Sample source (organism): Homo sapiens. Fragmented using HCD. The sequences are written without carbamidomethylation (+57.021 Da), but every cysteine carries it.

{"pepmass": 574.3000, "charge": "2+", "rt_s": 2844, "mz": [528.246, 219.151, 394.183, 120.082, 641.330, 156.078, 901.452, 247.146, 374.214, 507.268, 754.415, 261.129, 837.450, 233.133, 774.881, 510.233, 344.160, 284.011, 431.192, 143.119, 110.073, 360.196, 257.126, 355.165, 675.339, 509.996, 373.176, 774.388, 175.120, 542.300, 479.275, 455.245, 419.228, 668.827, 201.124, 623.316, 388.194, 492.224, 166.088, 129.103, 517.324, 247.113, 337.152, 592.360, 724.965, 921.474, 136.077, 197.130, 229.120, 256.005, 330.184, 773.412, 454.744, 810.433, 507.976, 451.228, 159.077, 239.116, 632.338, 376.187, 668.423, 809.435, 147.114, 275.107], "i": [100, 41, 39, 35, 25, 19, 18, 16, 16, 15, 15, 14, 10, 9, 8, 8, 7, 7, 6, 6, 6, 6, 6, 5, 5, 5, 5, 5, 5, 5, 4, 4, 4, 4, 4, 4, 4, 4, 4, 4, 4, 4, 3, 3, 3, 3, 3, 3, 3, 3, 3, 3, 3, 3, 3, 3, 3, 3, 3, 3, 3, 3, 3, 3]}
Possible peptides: {"FVM[Oxidation]LLPSSTH": "99%"}
Elemental formula: C52H82N12O15S
Calculated mass: 1146.5743 Da
Precursor error: +9.7 ppm
Explained intensity: 77%
Bond coverage: 8 of 9
Source protein: F-box only protein 7 (FBXO7, Q9Y3I1)
Protein positions: 411-420
Order not fixed by the main ion series: F1-V2
Fragment assignments: H immonium (110.073) | F immonium (120.082) | y1 (156.078) | a2 (219.151) | internal M[Oxidation]L-CO (233.133) | y2-H2O (239.116) | internal VM[Oxidation] (247.113) | b2 (247.146) | y2 (257.126) | internal M[Oxidation]L (261.129) | b3-CH4SO (330.184) | y3 (344.160) | internal VM[Oxidation]L (360.196) | internal PSST (373.176) | internal M[Oxidation]LL (374.214) | b3 (394.183) | y8-CH4SO++ (419.228) | y4 (431.192) | y8++ (451.228) | a4 (479.275) | b4 (507.268) | y5-H2O (510.233) | y5 (528.246) | parent-CH4SO++ (542.300) | y6-H2O (623.316) | y6 (641.330) | y7 (754.415) | y8-CH4SO (837.450) | y8 (901.452)